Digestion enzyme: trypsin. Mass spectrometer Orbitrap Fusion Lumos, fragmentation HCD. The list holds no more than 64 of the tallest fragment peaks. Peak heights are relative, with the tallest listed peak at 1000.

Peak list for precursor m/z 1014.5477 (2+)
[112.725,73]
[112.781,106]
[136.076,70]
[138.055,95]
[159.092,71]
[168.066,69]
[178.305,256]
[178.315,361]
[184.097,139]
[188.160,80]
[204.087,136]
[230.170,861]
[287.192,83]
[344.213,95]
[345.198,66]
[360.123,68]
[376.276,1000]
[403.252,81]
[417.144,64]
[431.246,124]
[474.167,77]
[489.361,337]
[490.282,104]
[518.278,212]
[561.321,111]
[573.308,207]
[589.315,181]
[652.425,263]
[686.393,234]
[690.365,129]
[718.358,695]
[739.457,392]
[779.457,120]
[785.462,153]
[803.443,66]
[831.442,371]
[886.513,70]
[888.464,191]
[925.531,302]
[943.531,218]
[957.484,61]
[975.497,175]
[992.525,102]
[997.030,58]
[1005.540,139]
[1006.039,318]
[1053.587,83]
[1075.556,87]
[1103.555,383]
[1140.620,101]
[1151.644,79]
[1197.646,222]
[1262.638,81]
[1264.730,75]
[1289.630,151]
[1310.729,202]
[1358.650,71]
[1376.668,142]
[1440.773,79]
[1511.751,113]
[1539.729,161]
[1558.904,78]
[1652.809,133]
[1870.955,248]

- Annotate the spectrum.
  376.276	y(1) +K[TMT6plex]
489.361	y(2) +I
652.425	y(3) +Y
739.457	y(4) +S
925.531	y(5) +W
1053.587	y(6) +Q
1140.620	y(7) +S
1197.646	y(8) +G
1310.729	y(9) +L
287.192	b(1) +[TMT6plex]-G
344.213	b(2) +G
431.246	b(3) +S
518.278	b(4) +S
589.315	b(5) +A
718.358	b(6) +E
831.442	b(7) +L
888.464	b(8) +G
975.497	b(9) +S
1103.555	b(10) +Q
1289.630	b(11) +W
1376.668	b(12) +S
1539.729	b(13) +Y
1652.809	b(14) +I
957.484	b(9)-H2O
1358.650	b(12)-H2O
403.252	a(3)
490.282	a(4)
561.321	a(5)
690.365	a(6)
803.443	a(7)
1075.556	a(10)
1005.540	p-H2O 2+
1006.039	p-NH3 2+
136.076	imm(Y)
159.092	imm(W)
230.170	cleaved tag

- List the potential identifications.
  [TMT6plex]-GGSSAELGSQWSYIK[TMT6plex]
ID confidence: near certain, 99%

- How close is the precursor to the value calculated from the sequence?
  Error +3.9 ppm vs. calculated m/z 1014.5438.

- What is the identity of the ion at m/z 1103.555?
  It is b(10) at m/z 1103.555: the first 10 residues (GGSSAELGSQ), charge 1+.

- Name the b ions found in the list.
  b1, b2, b3, b4, b5, b6, b7, b8, b9, b10, b11, b12, b13 and b14.